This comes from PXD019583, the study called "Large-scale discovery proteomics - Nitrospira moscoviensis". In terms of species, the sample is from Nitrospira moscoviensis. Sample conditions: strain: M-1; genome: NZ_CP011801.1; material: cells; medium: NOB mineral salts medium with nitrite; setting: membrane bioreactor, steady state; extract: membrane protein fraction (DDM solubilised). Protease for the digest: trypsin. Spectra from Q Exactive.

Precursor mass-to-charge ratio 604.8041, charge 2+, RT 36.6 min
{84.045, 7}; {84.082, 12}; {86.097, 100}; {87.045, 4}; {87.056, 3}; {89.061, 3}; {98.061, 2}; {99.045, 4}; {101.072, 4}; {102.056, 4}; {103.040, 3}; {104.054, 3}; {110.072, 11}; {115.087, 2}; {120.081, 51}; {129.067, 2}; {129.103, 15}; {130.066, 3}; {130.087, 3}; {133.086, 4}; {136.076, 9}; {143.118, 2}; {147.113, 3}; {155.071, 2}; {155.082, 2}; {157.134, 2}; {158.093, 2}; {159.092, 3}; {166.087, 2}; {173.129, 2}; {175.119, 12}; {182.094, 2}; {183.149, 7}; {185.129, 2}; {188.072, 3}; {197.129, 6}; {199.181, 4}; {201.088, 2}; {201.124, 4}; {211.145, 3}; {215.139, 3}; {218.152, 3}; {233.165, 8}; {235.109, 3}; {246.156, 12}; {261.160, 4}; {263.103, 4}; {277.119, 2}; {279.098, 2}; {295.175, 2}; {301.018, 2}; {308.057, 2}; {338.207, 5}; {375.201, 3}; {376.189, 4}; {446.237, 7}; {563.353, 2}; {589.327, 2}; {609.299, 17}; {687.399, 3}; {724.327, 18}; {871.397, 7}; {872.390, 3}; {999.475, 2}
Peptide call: (-17.03)-QILFDYAEAR (99%)
Formula: C56H81N13O17; Precursor error: +5.2 ppm; Matched intensity: 67%; Cleavages seen: 7 of 9; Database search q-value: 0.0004; Source protein: Putative Heavy metal efflux system, outer membrane lipoprotein (NITMOv2_2614, A0A0K2GEK0); Position in protein: 398-407; Protein's organism: Nitrospira moscoviensis; Observed mass: 1207.594 Da; Order taken from the database: Q1-L3
Assignments:
{84.045, 7} [a1]; {84.082, 12} [unknown]; {86.097, 100} [imm L/I]; {87.045, 4} [unknown]; {87.056, 3} [unknown]; {89.061, 3} [unknown]; {98.061, 2} [unknown]; {99.045, 4} [unknown]; {101.072, 4} [imm Q]; {102.056, 4} [imm E]; {103.040, 3} [unknown]; {104.054, 3} [unknown]; {110.072, 11} [unknown]; {115.087, 2} [unknown]; {120.081, 51} [imm F]; {129.067, 2} [unknown]; {129.103, 15} [unknown]; {130.066, 3} [unknown]; {130.087, 3} [unknown]; {133.086, 4} [unknown]; {136.076, 9} [imm Y]; {143.118, 2} [unknown]; {147.113, 3} [unknown]; {155.071, 2} [unknown]; {155.082, 2} [unknown]; {157.134, 2} [unknown]; {158.093, 2} [y1-NH3]; {159.092, 3} [unknown]; {166.087, 2} [unknown]; {173.129, 2} [unknown]; {175.119, 12} [y1]; {182.094, 2} [unknown]; {183.149, 7} [unknown]; {185.129, 2} [unknown]; {188.072, 3} [unknown]; {197.129, 6} [a2]; {199.181, 4} [unknown]; {201.088, 2} [int AE]; {201.124, 4} [unknown]; {211.145, 3} [unknown]; {215.139, 3} [unknown]; {218.152, 3} [unknown]; {233.165, 8} [int LF-CO]; {235.109, 3} [int YA]; {246.156, 12} [y2]; {261.160, 4} [int LF]; {263.103, 4} [int FD]; {277.119, 2} [unknown]; {279.098, 2} [int DY]; {295.175, 2} [unknown]; {301.018, 2} [unknown]; {308.057, 2} [unknown]; {338.207, 5} [b3]; {375.201, 3} [y3]; {376.189, 4} [int LFD]; {446.237, 7} [y4]; {563.353, 2} [unknown]; {589.327, 2} [unknown]; {609.299, 17} [y5]; {687.399, 3} [unknown]; {724.327, 18} [y6]; {871.397, 7} [y7]; {872.390, 3} [unknown]; {999.475, 2} [unknown]